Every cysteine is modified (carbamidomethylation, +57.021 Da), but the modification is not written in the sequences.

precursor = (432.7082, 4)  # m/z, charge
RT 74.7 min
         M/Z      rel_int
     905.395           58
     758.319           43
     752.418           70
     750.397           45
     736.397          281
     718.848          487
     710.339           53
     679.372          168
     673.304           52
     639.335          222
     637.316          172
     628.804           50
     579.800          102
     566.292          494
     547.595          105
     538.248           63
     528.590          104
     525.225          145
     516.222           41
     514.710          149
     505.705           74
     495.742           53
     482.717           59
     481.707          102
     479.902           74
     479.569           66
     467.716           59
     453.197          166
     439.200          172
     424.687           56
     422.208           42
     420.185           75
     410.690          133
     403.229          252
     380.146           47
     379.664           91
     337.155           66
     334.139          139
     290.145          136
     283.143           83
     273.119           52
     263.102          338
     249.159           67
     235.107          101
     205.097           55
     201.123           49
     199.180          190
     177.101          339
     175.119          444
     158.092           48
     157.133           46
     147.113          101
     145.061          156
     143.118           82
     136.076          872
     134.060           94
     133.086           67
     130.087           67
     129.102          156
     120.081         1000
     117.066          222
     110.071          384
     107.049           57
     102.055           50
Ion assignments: {"y1 +R": 175.12, "y2 +D": 290.15, "y3 +L": 403.23, "y4 +Y": 566.29, "y5 +L": 679.37, "y6 +G": 736.40, "y9(2+) +REH": 579.80, "y10(2+) +D": 637.32, "y11(2+) +Y": 718.85, "y11(3+)": 479.57, "y12(3+) +F": 528.59, "y13(3+) +G": 547.60, "b2 +SG": 145.06, "b9(2+)": 525.23, "y1-NH3": 158.09, "y2-NH3": 273.12, "y10-NH3(2+)": 628.80, "y11-NH3(2+)": 710.34, "b9-H2O(2+)": 516.22, "a2": 117.07, "int. GF-CO": 177.10, "int. GF": 205.10, "imm E": 102.06, "imm H": 110.07, "imm F": 120.08, "imm Y": 136.08, "y11(3+) 13C": 479.90}
Candidate: SGFYDREHGLYLDR (confident, 99%)
Chemical formula: C77H110N22O24
Precursor mass error: -1.5 ppm
Bond coverage: 11 of 13
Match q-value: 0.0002
Order not shown by the fragments: R6-H8

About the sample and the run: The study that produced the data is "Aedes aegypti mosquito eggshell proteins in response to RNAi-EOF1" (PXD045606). The sample was prepared from Aedes aegypti aegypti. Sample details: material: eggshell from mature ovarian follicles; extract: 6 M guanidine hydrochloride extraction, gel band; time: 4 days after blood meal. The digestion used trypsin. The instrument was Q Exactive Plus.